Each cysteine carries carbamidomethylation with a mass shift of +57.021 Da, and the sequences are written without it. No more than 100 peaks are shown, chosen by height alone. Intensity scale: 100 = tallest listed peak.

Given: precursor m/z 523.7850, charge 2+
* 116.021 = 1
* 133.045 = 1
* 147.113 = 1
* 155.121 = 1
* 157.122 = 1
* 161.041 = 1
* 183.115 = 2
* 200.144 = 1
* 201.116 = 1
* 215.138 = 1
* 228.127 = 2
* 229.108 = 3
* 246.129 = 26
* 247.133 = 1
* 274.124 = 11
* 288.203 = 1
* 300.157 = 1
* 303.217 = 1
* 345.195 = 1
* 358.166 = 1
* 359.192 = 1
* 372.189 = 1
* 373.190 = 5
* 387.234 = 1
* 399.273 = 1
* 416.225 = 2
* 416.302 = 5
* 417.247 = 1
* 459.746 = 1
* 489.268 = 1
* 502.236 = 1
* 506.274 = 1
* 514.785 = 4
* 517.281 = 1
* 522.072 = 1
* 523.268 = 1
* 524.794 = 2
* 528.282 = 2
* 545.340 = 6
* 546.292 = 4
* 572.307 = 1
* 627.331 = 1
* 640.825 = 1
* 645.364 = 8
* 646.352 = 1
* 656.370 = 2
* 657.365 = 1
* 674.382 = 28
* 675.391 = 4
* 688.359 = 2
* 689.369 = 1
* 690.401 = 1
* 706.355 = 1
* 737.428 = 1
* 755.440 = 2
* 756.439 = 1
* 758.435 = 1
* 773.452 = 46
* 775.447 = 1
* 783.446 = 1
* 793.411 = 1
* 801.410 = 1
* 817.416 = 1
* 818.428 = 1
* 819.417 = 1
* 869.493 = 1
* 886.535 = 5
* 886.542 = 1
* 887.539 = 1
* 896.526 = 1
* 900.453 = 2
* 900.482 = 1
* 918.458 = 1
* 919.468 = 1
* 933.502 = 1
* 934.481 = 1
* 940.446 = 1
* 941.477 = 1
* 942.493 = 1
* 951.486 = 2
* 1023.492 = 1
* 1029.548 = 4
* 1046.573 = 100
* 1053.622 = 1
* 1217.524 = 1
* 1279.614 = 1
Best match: CLVEELRK (99%)
Modified residues: only the fixed ones
Monoisotopic mass: 1045.5590 Da
Bonds covered: 7 of 7
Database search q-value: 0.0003
Neutral mass: 1045.555 Da
Order not fixed by the main ion series: none
Peak labels: 1046.573 is prec | 773.452 is y6 | 674.382 is y5 | 246.129 is a2 | 274.124 is b2 | 545.340 is y4 | 416.302 is y3 | 886.535 is y7 | 373.190 is b3 | 514.785 is prec-H2O++ | 675.391 is y5 iso1 | 755.440 is y6-H2O | 656.370 is y5-H2O | 900.453 is b7 | 528.282 is int. EELR | 303.217 is y2 | 345.195 is a3 | 247.133 is a2 iso1 | 387.234 is y6++ | 502.236 is b4 | 399.273 is y3-NH3 | 887.539 is y7 iso1 | 133.045 is a1 | 756.439 is y6-H2O iso1 | 869.493 is y7-NH3 | 147.113 is y1 | 657.365 is y5-NH3

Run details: The protease used was trypsin.